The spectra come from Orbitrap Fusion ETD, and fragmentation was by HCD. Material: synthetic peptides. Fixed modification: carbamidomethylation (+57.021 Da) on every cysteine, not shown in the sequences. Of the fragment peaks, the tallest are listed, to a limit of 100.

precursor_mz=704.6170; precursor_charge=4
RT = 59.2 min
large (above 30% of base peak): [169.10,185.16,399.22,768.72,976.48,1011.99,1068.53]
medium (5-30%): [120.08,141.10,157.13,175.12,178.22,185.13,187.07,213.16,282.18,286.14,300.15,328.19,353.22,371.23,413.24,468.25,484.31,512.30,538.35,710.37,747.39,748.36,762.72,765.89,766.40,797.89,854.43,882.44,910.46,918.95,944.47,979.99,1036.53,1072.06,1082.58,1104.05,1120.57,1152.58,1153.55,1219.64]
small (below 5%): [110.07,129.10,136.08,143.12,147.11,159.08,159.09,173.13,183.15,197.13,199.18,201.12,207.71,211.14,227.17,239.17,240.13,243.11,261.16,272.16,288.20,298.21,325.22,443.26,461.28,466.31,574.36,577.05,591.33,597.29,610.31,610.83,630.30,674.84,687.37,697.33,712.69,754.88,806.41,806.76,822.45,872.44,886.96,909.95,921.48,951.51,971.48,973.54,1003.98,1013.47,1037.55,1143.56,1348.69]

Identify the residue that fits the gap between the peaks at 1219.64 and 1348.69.
The distance between the peaks is 129.05, which fits the residue mass of glutamate (E), 129.04.

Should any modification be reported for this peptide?
The answer is yes: oxidation on M14.

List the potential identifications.
LVDAIPALADELVM(+15.99)EHGNLMEHLLR (firm, 99%)

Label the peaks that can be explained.
110.07 -> imm H | 141.10 -> int PA-CO | 157.13 -> int AI-CO | 159.08 -> int DA-CO | 169.10 -> int PA | 175.12 -> y1 | 183.15 -> int IP-CO | 185.13 -> int AI | 185.16 -> a2 | 187.07 -> int DA | 199.18 -> int LL-CO | 211.14 -> int IP | 213.16 -> b2 | 227.17 -> int LL | 261.16 -> y4-NH3^2 | 282.18 -> int AIP | 286.14 -> int VDA | 288.20 -> y2 | 300.15 -> int DAI | 328.19 -> b3 | 353.22 -> int AIPA | 371.23 -> a4 | 399.22 -> b4 | 468.25 -> int PALAD | 484.31 -> a5 | 512.30 -> b5 | 538.35 -> y4 | 597.29 -> int PALADE | 610.31 -> y10^2 | 674.84 -> y11^2 | 712.69 -> y18^3 | 748.36 -> y12^2 | 765.89 -> y13-CH4SO^2 | 766.40 -> y13-CH4SO^2+i | 768.72 -> y20^3 | 797.89 -> y13^2 | 806.41 -> y21^3 | 822.45 -> y14-CH4SO^2 | 854.43 -> y14^2 | 886.96 -> b17-H2O^2 | 909.95 -> y15-H2O^2 | 910.46 -> y15-NH3^2 | 918.95 -> y15^2 | 944.47 -> b18-NH3^2 | 976.48 -> y16^2 | 979.99 -> y17-CH4SO^2 | 1011.99 -> y17^2 | 1036.53 -> y18-CH4SO^2 | 1068.53 -> y18^2 | 1072.06 -> y19-CH4SO^2 | 1082.58 -> y9 | 1104.05 -> y19^2 | 1120.57 -> y20-CH4SO^2 | 1143.56 -> y20-H2O^2 | 1152.58 -> y20^2 | 1219.64 -> y10 | 1348.69 -> y11

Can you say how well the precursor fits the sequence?
Against the calculated m/z of 704.6175, the error is -0.7 ppm.

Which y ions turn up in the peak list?
y1, y2, y4, y9, y10, y11, y12, y13, y14, y15, y16, y17, y18, y19, y20 and y21.